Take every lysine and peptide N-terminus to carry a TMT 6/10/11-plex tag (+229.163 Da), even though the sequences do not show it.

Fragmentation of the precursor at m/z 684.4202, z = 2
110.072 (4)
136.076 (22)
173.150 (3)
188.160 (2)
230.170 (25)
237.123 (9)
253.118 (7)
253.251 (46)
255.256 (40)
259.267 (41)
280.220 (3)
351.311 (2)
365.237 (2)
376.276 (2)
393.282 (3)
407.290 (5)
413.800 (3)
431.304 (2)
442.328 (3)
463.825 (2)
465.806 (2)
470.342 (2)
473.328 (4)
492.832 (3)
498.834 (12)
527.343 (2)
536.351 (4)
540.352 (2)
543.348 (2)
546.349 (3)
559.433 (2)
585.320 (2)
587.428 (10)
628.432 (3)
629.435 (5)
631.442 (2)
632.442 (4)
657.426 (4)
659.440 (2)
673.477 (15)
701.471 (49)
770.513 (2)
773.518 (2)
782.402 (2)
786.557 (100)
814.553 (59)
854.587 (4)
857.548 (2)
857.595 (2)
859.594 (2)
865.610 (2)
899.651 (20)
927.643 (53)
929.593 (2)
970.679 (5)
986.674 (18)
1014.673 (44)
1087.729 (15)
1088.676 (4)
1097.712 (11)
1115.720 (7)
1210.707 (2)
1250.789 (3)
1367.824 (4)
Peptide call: KNILSTYA, 98%
Molecular formula: C57[13C]8H108N12[15N]2O17 | Matched intensity: 63% | Backbone bonds with an ion: 6 of 7 | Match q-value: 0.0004 | Taxon: Pisum sativum | Order not fixed by the main ion series: Y7-A8
Labelled peaks: 136.076 (immonium Y), 230.170 (intact tag), 253.118 (y2), 498.834 (b5-H2O^2), 559.433 (a1), 587.428 (b1), 673.477 (a2), 701.471 (b2), 786.557 (a3), 814.553 (b3), 927.643 (b4), 986.674 (a5), 1014.673 (b5), 1087.729 (a6), 1097.712 (b6-H2O), 1115.720 (b6), 1367.824 (parent)

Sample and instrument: Biological source: Lathyrus oleraceus subsp. oleraceus. Sample conditions: material: seed protein isolate. Digestion enzyme: trypsin. Run on Q Exactive.